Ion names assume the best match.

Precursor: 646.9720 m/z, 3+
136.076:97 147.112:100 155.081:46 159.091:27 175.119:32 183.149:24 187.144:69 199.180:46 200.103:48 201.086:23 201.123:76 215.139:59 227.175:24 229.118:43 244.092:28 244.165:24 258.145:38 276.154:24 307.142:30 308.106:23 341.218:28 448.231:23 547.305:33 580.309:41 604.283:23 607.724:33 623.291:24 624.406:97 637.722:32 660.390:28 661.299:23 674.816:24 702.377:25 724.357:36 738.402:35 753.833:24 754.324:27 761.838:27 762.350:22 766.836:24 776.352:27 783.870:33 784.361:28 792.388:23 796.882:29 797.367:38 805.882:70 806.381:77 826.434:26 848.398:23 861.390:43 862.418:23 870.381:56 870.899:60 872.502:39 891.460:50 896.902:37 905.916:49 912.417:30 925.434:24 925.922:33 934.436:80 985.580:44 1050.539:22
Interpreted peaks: 136.076 immonium Y; 147.112 y1; 200.103 b3; 258.145 y2-H2O; 276.154 y2; 604.283 y16 3+; 623.291 y17 3+; 674.816 y12 2+; 724.357 y13 2+; 738.402 y6; 796.882 y14-H2O 2+; 797.367 y14-NH3 2+; 805.882 y14 2+; 806.381 y14 2+ M+1; 861.390 y15-H2O 2+; 905.916 y16 2+; 925.434 y17-H2O 2+; 925.922 y17-NH3 2+; 934.436 y17 2+
Call: AGAEYVVESTGVFTTIEK with a calcium ion in place of two protons (+37.947 Da) (unlocalised) 90%
Species: Nasonia vitripennis

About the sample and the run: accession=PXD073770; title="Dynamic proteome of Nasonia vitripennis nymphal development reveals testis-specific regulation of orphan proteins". The sample originates from Nasonia vitripennis. The proteins had been digested by trypsin. Mass spectrometer used: Q Exactive HF.